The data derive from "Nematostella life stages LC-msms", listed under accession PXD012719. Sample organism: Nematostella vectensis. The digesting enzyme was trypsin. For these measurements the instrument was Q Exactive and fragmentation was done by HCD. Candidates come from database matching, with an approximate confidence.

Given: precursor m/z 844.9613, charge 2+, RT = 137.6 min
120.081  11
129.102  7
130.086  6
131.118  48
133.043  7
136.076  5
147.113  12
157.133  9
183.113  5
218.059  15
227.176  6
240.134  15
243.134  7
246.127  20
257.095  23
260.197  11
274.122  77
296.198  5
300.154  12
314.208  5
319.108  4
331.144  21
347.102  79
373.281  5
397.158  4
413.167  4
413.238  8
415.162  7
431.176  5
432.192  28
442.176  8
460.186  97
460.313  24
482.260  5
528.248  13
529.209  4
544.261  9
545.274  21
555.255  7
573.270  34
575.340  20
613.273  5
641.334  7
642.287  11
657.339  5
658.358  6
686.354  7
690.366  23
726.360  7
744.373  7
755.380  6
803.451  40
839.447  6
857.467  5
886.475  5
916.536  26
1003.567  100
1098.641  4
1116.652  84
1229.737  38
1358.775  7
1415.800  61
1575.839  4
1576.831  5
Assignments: y1 +K at 147.113, y2 +I at 260.197, y3 +L at 373.281, y4 +S at 460.313, y5 +D at 575.340, y6 +D at 690.366, y7 +L at 803.451, y8 +L at 916.536, y9 +S at 1003.567, y10 +L at 1116.652, y11 +I at 1229.737, y12 +E at 1358.775, y13 +G at 1415.800, y14 +C(cam) at 1575.839, b2 +IC(cam) at 274.122, b3 +G at 331.144, b4 +E at 460.186, b5 +I at 573.270, b6 +L at 686.354, b8 +SL at 886.475, y1-H2O at 129.102, y1-NH3 at 130.086, y10-H2O at 1098.641, b4-H2O at 442.176, b5-H2O at 555.255, b7-H2O at 755.380, a2 at 246.127, a4 at 432.192, a5 at 545.274, a6 at 658.358, internal C(cam)G at 218.059, internal IL at 227.176, internal EI at 243.134, internal ILS-H2O at 296.198, internal GEI at 300.154, internal ILS at 314.208, internal C(cam)GE at 347.102, internal GEIL at 413.238, internal LDDS at 431.176, imm. C(cam) at 133.043, y14 isotope at 1576.831
Sequence: IC(cam)GEILSLLDDSLIK
Assignment confidence: confident
Modified residues: carbamidomethylation on C2
Calculated mass: 1687.9066 Da
Precursor mass error: +0.8 ppm
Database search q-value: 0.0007
From protein: 14-3-3 domain-containing protein (NEMVEDRAFT_v1g104509, A7S4S2)
Location: 97-111
Species: Nematostella vectensis
Measured neutral mass: 1687.908 Da
Specificity: one end was not made by the enzyme
Residues the ladder does not order: none